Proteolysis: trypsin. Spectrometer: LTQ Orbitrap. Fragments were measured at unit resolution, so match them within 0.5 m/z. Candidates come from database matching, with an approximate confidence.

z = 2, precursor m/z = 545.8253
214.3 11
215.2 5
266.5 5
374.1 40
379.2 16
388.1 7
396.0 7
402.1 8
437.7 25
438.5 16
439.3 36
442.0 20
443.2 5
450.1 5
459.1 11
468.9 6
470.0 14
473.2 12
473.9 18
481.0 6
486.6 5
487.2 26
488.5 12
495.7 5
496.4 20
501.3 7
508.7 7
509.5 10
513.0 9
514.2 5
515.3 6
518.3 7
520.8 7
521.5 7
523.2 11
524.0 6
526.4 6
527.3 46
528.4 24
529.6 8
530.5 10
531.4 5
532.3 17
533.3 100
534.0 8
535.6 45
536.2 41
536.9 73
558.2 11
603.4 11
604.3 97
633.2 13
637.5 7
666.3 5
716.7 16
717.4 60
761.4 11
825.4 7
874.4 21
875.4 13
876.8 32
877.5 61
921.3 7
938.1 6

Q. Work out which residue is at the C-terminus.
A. K = lysine.

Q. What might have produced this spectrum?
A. VNC[+57.0215]LAPGLIK[+6.0201], very high

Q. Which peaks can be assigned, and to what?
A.
533.3 y5
604.3 y6
536.9 precursor-H2O²⁺
877.5 y8
717.4 y7
374.1 b3
439.3 y8²⁺
487.2 b4
496.4 y9²⁺
379.2 y3
470.0 b4-NH3
558.2 b5
459.1 a4
825.4 b8
515.3 y5-H2O

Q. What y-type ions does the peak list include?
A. y3, y5, y6, y7, y8 and y9.

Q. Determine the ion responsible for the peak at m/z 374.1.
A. The annotation at m/z 374.1 is b3, which stands for the first 3 residues (VNC), charge 1+.